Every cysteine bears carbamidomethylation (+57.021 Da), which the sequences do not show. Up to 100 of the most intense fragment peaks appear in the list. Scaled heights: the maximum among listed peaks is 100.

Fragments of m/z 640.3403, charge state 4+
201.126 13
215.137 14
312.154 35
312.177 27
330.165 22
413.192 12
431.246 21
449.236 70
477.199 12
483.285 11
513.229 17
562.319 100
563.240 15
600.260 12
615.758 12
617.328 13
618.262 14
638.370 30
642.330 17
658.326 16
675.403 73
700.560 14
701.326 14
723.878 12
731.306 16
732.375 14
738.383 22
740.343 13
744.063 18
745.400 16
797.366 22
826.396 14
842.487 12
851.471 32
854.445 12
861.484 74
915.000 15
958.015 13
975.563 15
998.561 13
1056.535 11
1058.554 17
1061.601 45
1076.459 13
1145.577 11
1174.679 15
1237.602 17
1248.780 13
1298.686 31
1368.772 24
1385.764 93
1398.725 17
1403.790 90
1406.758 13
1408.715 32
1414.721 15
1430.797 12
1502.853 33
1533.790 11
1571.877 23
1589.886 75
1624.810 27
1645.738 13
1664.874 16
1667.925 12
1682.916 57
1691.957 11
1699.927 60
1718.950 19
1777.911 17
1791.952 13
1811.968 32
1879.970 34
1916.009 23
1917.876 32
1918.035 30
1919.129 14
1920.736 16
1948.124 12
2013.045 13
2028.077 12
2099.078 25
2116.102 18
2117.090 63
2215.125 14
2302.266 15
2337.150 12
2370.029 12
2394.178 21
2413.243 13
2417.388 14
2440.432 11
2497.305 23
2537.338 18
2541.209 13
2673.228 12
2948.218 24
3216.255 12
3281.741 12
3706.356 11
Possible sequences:
- LSELSNS[Dehydrated]QQSVQTLSLWLIHHR [possible, 50%]
- LSELSNSQQS[Dehydrated]VQTLSLWLIHHR [unlikely, 30%]
Too few site-determining ions to place the modification firmly.
Assigned peaks for the leading candidate: 562.319 y4, 1385.764 y11-H2O, 1403.790 y11, 1589.886 y13, 861.484 y6, 675.403 y5, 449.236 y3, 1699.927 y14-H2O, 1061.601 y8, 312.154 b3-H2O, 1502.853 y12, 638.370 y10++, 312.177 y2, 2099.078 y18-NH3, 1571.877 y13-H2O, 330.165 b3, 431.246 y6++, 2116.102 y18, 1058.554 y18++, 1174.679 y9, 915.000 y15-NH3++, 215.137 internal TL, 958.015 y16++, 201.126 b2

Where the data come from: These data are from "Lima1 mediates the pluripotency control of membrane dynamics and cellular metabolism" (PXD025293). Species of origin: Mus musculus. Digestion protease: trypsin. Spectrometer: timsTOF Pro. Charge deconvolution was applied to those fragments whose charge was readable.